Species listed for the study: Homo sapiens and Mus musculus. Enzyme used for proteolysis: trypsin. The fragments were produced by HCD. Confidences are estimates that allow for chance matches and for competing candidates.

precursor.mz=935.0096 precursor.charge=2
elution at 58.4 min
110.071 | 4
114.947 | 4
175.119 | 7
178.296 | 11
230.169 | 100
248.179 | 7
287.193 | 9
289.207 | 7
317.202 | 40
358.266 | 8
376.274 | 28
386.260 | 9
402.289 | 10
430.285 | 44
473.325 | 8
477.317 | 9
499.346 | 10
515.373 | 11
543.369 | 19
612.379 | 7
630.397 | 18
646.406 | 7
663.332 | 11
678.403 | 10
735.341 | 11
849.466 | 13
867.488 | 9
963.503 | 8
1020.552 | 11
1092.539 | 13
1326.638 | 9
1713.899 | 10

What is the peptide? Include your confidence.
[TMT6plex]-SLISFENGNSNTK[TMT6plex] (confidence 0.99)

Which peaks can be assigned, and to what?
- tag ion, 230.169
- a1, 289.207
- b1, 317.202
- y1-H2O, 358.266
- y1, 376.274
- a2, 402.289
- b2, 430.285
- y2, 477.317
- a3, 515.373
- b3, 543.369
- b4, 630.397
- y4, 678.403
- y6, 849.466
- y7, 963.503
- b7, 1020.552
- y8, 1092.539
- y10, 1326.638